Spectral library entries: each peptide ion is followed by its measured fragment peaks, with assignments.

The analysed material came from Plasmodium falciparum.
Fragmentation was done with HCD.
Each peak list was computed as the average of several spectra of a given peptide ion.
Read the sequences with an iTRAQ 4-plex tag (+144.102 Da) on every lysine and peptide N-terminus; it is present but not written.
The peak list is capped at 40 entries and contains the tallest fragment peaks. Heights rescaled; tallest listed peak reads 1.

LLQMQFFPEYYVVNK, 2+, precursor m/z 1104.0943
#1 110.071   0.17
#2 136.076   0.21 (immonium Y)
#3 145.108   0.31 (whole tag)
#4 145.113   0.12
#5 173.521   0.13
#6 175.108   0.07
#7 175.119   0.08
#8 227.103   0.15 (PE internal)
#9 228.182   0.12
#10 230.198   0.15 (a1+)
#11 242.150   0.07 (LQ internal)
#12 258.193   0.35 (b1+)
#13 291.215   0.36 (y1+)
#14 371.278   0.31 (b2+)
#15 388.233   0.10 (y2-NH3+)
#16 388.305   0.10
#17 390.166   0.18 (PEY internal)
#18 405.258   0.56 (y2+)
#19 471.342   0.18 (a3+)
#20 499.337   1.00 (b3+)
#21 504.327   0.51 (y3+)
#22 525.234   0.08
#23 553.230   0.14 (PEYY internal)
#24 602.384   0.13 (a4+)
#25 603.396   0.27 (y4+)
#26 630.377   0.47 (b4+)
#27 647.404   0.17
#28 652.299   0.13 (PEYYV internal)
#29 730.439   0.09 (a5+)
#30 758.436   0.67 (b5+)
#31 766.458   0.13 (y5+)
#32 877.510   0.10 (a6+)
#33 905.505   0.46 (b6+)
#34 929.523   0.16 (y6+)
#35 1024.579   0.07 (a7+)
#36 1052.576   0.24 (b7+)
#37 1138.595   0.07 (y8-NH3+)
#38 1155.618   0.52 (y8+)
#39 1302.687   0.17 (y9+)
#40 1449.755   0.07 (y10+)
Confidence: 0.99

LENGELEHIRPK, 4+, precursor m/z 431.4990
#1 145.108   0.16 (whole tag)
#2 175.119   0.08
#3 176.082   0.14
#4 221.103   0.11
#5 223.155   0.08 (HI-CO internal)
#6 232.140   0.07
#7 249.098   0.16
#8 251.150   0.09 (HI internal)
#9 253.166   0.09
#10 291.215   0.51 (y1+)
#11 301.199   0.08
#12 329.230   0.23 (y4++)
#13 387.237   0.11 (b2+)
#14 388.268   0.64 (y2+)
#15 389.244   0.08
#16 396.758   0.12
#17 397.759   1.00 (y5++)
#18 402.246   0.14
#19 404.298   0.14
#20 419.216   0.10
#21 436.241   0.14
#22 453.276   0.49 (y6-H2O++)
#23 462.281   0.81 (y6++)
#24 484.253   0.09 (b3-NH3+)
#25 501.245   0.11
#26 502.264   0.54
#27 517.820   0.07
#28 518.823   0.61 (y7++)
#29 527.341   0.16 (y3-NH3+)
#30 531.289   0.11
#31 544.369   0.15 (y3+)
#32 558.299   0.08 (b4+)
#33 559.284   0.49
#34 574.339   0.12 (y8-H2O++)
#35 611.854   0.11 (y9++)
#36 614.325   0.09
#37 650.415   0.10
#38 657.453   0.19 (y4+)
#39 660.330   0.10
#40 688.327   0.42
Confidence: 0.99